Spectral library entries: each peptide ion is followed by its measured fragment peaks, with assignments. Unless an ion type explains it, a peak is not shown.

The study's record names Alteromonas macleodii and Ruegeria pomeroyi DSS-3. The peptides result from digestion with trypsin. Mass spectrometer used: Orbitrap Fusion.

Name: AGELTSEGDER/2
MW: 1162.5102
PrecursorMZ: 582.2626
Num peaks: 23
158.0920 32 y1-NH3
175.1188 212 y1
187.0713 175 GE internal
197.1284 83 LT-H2O internal
215.1385 101 LT internal
230.1132 85 a3
243.1337 100 EL internal
258.1082 666 b3
300.1549 83 GEL internal
304.1613 706 y2
343.1968 63 a4
371.1921 42 b4
419.1924 21 y3
444.7066 40 y8-H2O++
454.2253 20 b5-H2O
472.2380 36 b5
476.2093 247 y4
605.2519 188 y5
692.2836 640 y6
775.3228 51 y7-H2O
793.3314 999 y7
888.4066 42 y8-H2O
906.4156 305 y8
P(correct): 98%

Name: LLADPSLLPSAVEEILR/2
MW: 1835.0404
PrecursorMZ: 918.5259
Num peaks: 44
157.0969 15 PS-CO internal
167.0811 36 PS-H2O internal
175.1185 38 y1
183.1123 11 SL-H2O internal
185.0917 55 PS internal
199.1800 223 a2
201.1231 14 SL internal
227.1747 220 b2
280.1649 100 PSL-H2O internal
282.1080 34 DPS-H2O internal
288.2019 12 y2
298.1753 169 PSL internal
298.2115 40 b3
300.1185 20 DPS internal
300.1544 55 LAD internal
401.2861 25 y3
411.2589 101 PSLL internal
413.2423 79 b4
484.2391 37 PSAVE internal
507.2821 22 y9++
530.3282 31 y4
579.3123 26 b6-H2O
597.3227 76 b6
613.2767 16 PSAVEE internal
659.3730 23 y5
692.3964 22 b7-H2O
710.4062 79 b7
712.4101 29 y13++
741.4159 12 y6-NH3
758.4395 21 y6
823.4899 43 b8
829.4773 20 y7
916.5064 36 y8
995.5494 22 y9-H2O
996.5378 20 y9-NH3
1013.5601 999 y9
1126.6439 245 y10
1239.7279 64 y11
1326.7589 69 y12
1405.8101 12 y13-H2O
1406.8016 14 y13-H2O 13C
1423.8129 386 y13
1538.8394 39 y14
1609.8767 49 y15
P(correct): 99%